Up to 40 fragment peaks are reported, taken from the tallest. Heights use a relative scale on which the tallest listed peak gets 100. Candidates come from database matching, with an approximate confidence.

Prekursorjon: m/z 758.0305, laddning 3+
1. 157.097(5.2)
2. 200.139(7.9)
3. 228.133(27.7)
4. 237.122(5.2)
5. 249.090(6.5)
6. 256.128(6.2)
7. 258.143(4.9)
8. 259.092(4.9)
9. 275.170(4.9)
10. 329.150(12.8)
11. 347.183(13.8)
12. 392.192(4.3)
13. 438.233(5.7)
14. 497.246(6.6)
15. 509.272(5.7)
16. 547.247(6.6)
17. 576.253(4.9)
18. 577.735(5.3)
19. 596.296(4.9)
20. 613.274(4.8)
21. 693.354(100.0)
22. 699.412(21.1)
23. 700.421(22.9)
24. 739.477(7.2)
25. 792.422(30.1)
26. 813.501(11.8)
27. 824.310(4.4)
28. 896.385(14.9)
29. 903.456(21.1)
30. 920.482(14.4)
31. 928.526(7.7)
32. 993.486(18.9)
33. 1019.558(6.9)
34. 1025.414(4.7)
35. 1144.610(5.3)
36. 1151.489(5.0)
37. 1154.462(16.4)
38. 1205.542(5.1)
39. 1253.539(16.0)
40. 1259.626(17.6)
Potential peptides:
1) MDKN(deam)ASTFEEVVQVPSAYQK (prob. 90%)
Modifications: deamidation on N4; Elemental formula: C99H154N24O35S; Monoisotopic mass: 2271.0729 Da; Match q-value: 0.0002; Measured neutral mass: 2271.070 Da
Marked peaks:
1. 157.097(5.2) "?"
2. 200.139(7.9) "internal-VQ-CO"
3. 228.133(27.7) "internal-VQ"
4. 237.122(5.2) "?"
5. 249.090(6.5) "?"
6. 256.128(6.2) "internal-PSA"
7. 258.143(4.9) "y2-NH3"
8. 259.092(4.9) "internal-EE"
9. 275.170(4.9) "y2"
10. 329.150(12.8) "?"
11. 347.183(13.8) "y6^2+"
12. 392.192(4.3) "?"
13. 438.233(5.7) "y3"
14. 497.246(6.6) "?"
15. 509.272(5.7) "y4"
16. 547.247(6.6) "internal-PSAYQ"
17. 576.253(4.9) "?"
18. 577.735(5.3) "b10^2+"
19. 596.296(4.9) "y5"
20. 613.274(4.8) "?"
21. 693.354(100.0) "y6"
22. 699.412(21.1) "?"
23. 700.421(22.9) "?"
24. 739.477(7.2) "?"
25. 792.422(30.1) "y7"
26. 813.501(11.8) "?"
27. 824.310(4.4) "?"
28. 896.385(14.9) "b8"
29. 903.456(21.1) "y8-NH3"
30. 920.482(14.4) "y8"
31. 928.526(7.7) "?"
32. 993.486(18.9) "?"
33. 1019.558(6.9) "y9"
34. 1025.414(4.7) "b9"
35. 1144.610(5.3) "?"
36. 1151.489(5.0) "?"
37. 1154.462(16.4) "b10"
38. 1205.542(5.1) "?"
39. 1253.539(16.0) "b11"
40. 1259.626(17.6) "?"

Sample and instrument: Sample origin: Mus musculus. Sample details: strain: Pkd1 flox/flox; Pax8rtTA; TetOCre; material: primary kidney cell culture; extract: anti-Anks3 immunoprecipitate, 75 kDa gel band. The digest was prepared with trypsin. What were the spectra measured on? Q Exactive Plus.